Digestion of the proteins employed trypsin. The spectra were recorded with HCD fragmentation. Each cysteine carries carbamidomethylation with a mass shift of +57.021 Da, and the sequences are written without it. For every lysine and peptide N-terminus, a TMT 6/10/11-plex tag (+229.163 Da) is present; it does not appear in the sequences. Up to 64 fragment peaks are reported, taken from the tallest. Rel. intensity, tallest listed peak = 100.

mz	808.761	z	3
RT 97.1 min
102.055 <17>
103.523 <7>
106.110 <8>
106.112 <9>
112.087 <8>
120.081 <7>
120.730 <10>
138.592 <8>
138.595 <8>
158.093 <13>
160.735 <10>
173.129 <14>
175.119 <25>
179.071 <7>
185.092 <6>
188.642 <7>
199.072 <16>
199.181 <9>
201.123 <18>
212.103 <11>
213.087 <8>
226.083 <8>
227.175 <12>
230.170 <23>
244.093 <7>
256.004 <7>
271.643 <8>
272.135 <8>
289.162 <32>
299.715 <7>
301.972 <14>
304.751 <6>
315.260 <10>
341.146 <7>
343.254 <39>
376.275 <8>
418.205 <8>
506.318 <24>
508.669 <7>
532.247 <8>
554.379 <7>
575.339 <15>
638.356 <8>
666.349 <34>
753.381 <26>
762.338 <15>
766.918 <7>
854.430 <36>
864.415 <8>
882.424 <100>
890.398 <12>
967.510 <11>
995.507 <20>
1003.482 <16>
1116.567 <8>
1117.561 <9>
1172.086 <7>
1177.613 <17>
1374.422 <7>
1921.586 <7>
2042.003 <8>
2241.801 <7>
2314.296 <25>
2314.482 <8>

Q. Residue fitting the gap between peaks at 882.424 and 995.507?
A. Gap of 113.083 observed, consistent with residue mass 113.084 for leucine or isoleucine (L/I).

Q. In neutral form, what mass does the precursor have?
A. It is 2423.261 Da, since (m/z − 1.00728) × 3 gives that value.

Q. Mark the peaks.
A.
  175.119 y1 +R
  289.162 y2 +N
  418.205 y3 +E
  532.247 y4 +N
  762.338 y6 +TE
  890.398 y7 +Q
  1003.482 y8 +I
  1116.567 y9 +L
  343.254 b1 +L
  506.318 b2 +Y
  666.349 b3 +C
  753.381 b4 +S
  882.424 b5 +E
  995.507 b6 +I
  158.093 y1-NH3
  272.135 y2-NH3
  864.415 b5-H2O
  1177.613 b8-H2O
  315.260 a1
  638.356 a3
  854.430 a5
  967.510 a6
  173.129 int. LS-CO
  199.181 int. IL-CO
  201.123 int. LS
  226.083 int. EN-H2O
  227.175 int. IL
  244.093 int. EN
  102.055 E immonium
  112.087 R-NH3 immonium
  230.170 whole tag
  1117.561 y9 isotope

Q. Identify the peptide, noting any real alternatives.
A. LYCSEILSILIQTENENR, probability 99%

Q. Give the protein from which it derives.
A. LD41978p (Dmel\CG11964, Q9VHJ7), residues 284 to 301.

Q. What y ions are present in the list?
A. y1, y2, y3, y4, y6, y7, y8 and y9.

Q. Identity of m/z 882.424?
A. m/z 882.424, ion b5, the first 5 residues (LYCSE), charge 1+.

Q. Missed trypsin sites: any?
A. Zero missed sites.